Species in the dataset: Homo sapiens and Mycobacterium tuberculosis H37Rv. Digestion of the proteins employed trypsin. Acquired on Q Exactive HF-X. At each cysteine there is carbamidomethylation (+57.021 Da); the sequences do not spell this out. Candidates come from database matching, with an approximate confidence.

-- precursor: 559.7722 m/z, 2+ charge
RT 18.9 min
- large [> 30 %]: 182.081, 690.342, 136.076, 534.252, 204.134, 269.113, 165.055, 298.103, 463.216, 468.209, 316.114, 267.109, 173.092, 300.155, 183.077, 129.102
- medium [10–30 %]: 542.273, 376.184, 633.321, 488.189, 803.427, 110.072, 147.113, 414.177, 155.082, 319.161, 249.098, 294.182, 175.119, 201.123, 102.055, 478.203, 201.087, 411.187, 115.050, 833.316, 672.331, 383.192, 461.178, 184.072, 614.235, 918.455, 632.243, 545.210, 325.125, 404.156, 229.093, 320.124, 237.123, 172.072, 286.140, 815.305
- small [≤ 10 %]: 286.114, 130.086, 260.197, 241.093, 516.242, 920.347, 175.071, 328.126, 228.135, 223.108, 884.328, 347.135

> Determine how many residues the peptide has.
The peptide has 12 residues.

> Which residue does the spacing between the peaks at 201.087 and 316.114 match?
Measured gap 115.027 versus residue mass 115.027: a match to aspartate (D).

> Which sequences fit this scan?
* EADLGVASGN[Deamidated]GK	high

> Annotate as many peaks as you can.
y1	147.113
y2	204.134
y3	319.161
y4	376.184
y5	463.216
y6	534.252
y7	633.321
y8	690.342
y9	803.427
y10	918.455
b2	201.087
b3	316.114
y1-H2O	129.102
y1-NH3	130.086
y6-H2O	516.242
y8-H2O	672.331
b2-H2O	183.077
b3-H2O	298.103
b4-H2O	411.187
b5-H2O	468.209
a1	102.055
a2	173.092
internal GVA	228.135
internal DLG	286.140
internal ADL	300.155

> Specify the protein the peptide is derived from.
4-hydroxy-3-methylbut-2-en-1-yl diphosphate synthase (flavodoxin) (ispG, P9WKG3, Mycobacterium tuberculosis), residues 325 to 336.